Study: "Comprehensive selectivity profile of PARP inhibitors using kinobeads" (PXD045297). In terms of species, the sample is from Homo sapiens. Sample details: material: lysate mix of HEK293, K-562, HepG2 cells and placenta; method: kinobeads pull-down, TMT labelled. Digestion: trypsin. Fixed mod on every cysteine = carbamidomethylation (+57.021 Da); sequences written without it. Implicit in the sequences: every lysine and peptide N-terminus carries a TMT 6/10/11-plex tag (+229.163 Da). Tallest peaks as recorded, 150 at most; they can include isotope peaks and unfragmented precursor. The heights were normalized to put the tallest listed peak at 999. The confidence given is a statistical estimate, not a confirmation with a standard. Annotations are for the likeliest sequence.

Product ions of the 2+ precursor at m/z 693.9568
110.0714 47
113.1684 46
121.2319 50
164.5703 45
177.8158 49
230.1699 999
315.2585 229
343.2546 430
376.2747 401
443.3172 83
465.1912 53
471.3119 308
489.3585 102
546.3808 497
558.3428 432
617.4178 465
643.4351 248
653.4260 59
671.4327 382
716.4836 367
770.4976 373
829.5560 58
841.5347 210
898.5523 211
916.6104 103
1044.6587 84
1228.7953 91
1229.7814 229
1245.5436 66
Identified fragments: y1 = 376.2747, y2 = 489.3585, y3 = 546.3808, y4 = 617.4178, y5 = 716.4836, y7 = 916.6104, y8 = 1044.6587, b1 = 343.2546, b2 = 471.3119, b3 = 558.3428, b4 = 671.4327, b5 = 770.4976, b6 = 841.5347, b7 = 898.5523, b4-H2O = 653.4260, a1 = 315.2585, a2 = 443.3172, a4 = 643.4351, tag ion = 230.1699
Assignment: LQSIVAGLK (99%)
Chemical formula: C58[13C]8H117N13[15N]2O16; Theoretical neutral mass: 1385.9012 Da; Mass error: -1.5 ppm; Intensity explained: 89%; Backbone bonds with an ion: 8 of 8; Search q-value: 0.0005; Species: Homo sapiens; Order not fixed by the main ion series: none